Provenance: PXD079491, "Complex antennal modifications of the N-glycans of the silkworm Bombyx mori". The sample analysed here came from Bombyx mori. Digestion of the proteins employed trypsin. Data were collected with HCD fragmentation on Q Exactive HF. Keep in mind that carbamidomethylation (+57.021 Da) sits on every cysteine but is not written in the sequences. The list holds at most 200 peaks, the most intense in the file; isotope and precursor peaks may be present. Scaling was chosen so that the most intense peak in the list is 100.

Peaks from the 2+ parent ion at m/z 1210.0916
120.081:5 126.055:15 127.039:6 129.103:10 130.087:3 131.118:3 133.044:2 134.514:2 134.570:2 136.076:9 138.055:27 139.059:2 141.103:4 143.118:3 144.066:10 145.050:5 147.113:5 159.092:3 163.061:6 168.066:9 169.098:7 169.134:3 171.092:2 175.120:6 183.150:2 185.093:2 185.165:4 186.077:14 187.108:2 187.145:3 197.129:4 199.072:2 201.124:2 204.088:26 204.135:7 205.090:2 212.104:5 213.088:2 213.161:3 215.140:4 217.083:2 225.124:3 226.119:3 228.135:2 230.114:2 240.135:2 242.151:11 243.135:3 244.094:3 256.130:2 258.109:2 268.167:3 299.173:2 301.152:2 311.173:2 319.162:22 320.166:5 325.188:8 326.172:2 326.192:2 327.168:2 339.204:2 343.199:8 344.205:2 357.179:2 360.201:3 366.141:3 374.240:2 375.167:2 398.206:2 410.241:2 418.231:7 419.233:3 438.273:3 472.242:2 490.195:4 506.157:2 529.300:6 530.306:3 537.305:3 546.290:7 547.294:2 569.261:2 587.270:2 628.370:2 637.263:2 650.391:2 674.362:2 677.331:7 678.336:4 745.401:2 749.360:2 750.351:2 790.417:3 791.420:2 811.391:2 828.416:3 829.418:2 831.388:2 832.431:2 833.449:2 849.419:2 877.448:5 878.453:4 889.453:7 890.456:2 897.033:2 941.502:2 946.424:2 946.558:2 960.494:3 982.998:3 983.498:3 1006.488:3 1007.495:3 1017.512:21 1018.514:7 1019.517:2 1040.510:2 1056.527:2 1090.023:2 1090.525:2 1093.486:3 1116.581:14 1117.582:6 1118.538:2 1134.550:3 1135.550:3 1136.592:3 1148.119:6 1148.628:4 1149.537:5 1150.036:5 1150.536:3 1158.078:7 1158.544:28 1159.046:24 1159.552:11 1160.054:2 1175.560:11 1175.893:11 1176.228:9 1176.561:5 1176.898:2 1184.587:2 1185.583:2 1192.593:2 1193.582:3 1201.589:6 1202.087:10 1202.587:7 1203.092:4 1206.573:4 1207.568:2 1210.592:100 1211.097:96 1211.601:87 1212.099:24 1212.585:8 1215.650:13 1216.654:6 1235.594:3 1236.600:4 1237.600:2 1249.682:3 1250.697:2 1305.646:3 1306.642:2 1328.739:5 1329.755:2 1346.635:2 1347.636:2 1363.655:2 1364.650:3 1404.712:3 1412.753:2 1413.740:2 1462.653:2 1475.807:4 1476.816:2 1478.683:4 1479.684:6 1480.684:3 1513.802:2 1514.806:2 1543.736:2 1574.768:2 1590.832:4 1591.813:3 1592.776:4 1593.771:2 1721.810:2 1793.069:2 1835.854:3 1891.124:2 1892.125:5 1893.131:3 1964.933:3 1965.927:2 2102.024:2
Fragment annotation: 129.10 is y1-H2O; 130.09 is y1-NH3; 147.11 is y1; 187.11 is y2-NH3; 204.14 is y2; 225.12 is b2-NH3; 242.15 is b2; 301.15 is y3-H2O; 319.16 is y3; 320.17 is y3 iso1; 325.19 is b3-H2O; 326.17 is b3-NH3; 326.19 is b3-H2O iso1; 343.20 is b3; 344.21 is b3 iso1; 357.18 is IEN internal; 418.23 is y4; 419.23 is y4 iso1; 438.27 is b4-H2O; 472.24 is QTIE internal; 546.29 is y5; 547.29 is y5 iso1; 677.33 is y6; 678.34 is y6 iso1; 790.42 is y7; 791.42 is y7 iso1; 811.39 is b7-NH3; 828.42 is b7; 829.42 is b7 iso1; 877.45 is y8; 878.45 is y8 iso1; 941.50 is b8; 1006.49 is y9; 1007.50 is y9 iso1; 1056.53 is b9; 1134.55 is y10; 1135.55 is y10 iso1; 1184.59 is b10; 1185.58 is b10 iso1; 1201.59 is prec-NH3^2; 1202.09 is prec-NH3^2 iso1; 1202.59 is prec-NH3^2 iso2; 1203.09 is prec-NH3^2 iso3; 1235.59 is y11; 1236.60 is y11 iso1; 1237.60 is y11 iso2; 1346.64 is y12-NH3; 1347.64 is y12-NH3 iso1; 1363.66 is y12; 1364.65 is y12 iso1; 1478.68 is y13; 1479.68 is y13 iso1; 1480.68 is y13 iso2
Call: IQTIENELDQTQESLMQVN[+0.9840]GK
How sure: very strong
Formula: C100H167N27O40S; Theoretical neutral mass: 2418.1584 Da; Error: +4.2 ppm; Backbone bonds with an ion: 16 of 20; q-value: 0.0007; Precursor neutral mass: 2418.169 Da